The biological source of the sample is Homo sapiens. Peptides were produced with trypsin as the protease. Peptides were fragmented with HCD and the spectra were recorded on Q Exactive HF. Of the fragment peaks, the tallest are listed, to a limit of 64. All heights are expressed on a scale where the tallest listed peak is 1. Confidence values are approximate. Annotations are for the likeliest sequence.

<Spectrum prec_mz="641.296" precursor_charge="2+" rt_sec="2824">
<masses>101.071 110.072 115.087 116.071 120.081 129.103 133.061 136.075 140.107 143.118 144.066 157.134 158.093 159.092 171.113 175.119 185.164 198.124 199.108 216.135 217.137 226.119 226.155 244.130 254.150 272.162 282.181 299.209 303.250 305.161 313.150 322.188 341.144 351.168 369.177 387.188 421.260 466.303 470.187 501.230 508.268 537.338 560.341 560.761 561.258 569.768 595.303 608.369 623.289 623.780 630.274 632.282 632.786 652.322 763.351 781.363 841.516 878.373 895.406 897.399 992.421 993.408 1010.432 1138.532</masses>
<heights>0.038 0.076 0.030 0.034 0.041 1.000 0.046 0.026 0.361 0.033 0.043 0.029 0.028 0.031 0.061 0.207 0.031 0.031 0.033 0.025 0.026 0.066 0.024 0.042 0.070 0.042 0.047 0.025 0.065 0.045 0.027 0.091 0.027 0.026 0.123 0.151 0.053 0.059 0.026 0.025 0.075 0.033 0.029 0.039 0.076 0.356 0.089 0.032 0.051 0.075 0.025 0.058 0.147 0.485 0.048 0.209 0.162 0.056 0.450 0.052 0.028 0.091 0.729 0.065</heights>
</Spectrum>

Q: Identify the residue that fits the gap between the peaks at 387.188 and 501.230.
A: The residue mass of asparagine (N) is 114.043, which matches the gap of 114.042.

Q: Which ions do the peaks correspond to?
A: 175.12 [y1 +R] | 322.19 [y2 +F] | 508.27 [y3 +W] | 595.30 [y4 +S] | 652.32 [y5 +G] | 781.36 [y6 +E] | 895.41 [y7 +N] | 1010.43 [y8 +D] | 272.16 [b2 +SK(+56.03)] | 387.19 [b3 +D] | 501.23 [b4 +N] | 630.27 [b5 +E] | 158.09 [y1-NH3] | 305.16 [y2-NH3] | 763.35 [y6-H2O] | 878.37 [y7-NH3] | 992.42 [y8-H2O] | 993.41 [y8-NH3] | 254.15 [b2-H2O] | 369.18 [b3-H2O] | 632.79 [parent-NH3++] | 120.08 [immonium F] | 159.09 [immonium W]

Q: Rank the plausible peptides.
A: SK(+56.03)DNEGSWFR [very likely]

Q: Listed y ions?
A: y1, y2, y3, y4, y5, y6, y7 and y8.